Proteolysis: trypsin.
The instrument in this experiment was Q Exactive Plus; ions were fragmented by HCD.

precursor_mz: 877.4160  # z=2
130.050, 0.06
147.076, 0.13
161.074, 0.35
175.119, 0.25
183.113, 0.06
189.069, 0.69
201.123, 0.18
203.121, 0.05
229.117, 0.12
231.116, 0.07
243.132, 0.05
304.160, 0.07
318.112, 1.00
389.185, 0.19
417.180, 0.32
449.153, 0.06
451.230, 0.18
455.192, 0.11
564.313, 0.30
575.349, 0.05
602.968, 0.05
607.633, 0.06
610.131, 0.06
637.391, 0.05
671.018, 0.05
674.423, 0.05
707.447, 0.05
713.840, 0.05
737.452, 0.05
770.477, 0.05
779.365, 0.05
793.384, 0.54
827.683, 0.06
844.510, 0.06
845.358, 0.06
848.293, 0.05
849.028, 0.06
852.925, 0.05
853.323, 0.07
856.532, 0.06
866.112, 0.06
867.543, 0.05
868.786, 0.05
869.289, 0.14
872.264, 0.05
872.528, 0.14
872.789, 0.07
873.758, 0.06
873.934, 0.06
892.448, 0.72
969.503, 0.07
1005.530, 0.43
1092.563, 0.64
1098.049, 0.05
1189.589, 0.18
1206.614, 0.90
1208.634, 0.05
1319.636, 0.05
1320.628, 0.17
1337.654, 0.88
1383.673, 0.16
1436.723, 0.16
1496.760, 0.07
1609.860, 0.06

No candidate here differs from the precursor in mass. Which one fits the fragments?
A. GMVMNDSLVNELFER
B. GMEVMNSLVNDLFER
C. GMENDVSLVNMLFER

Best fit: B
Matched b and y fragment ions: 5 for A, 14 for B and 7 for C.

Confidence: 99%
Fragment assignments: [(161.074, "a2"), (175.119, "y1"), (183.113, "SL-H2O internal"), (189.069, "b2"), (201.123, "SL internal"), (203.121, "VM-CO internal"), (229.117, "EV internal"), (231.116, "VM internal"), (304.160, "y2"), (318.112, "b3"), (389.185, "a4"), (417.180, "b4"), (451.230, "y3"), (564.313, "y4"), (793.384, "y6"), (845.358, "b8-NH3"), (892.448, "y7"), (1005.530, "y8"), (1092.563, "y9"), (1189.589, "y10-NH3"), (1206.614, "y10"), (1319.636, "y11-H2O"), (1320.628, "y11-NH3"), (1337.654, "y11"), (1436.723, "y12")]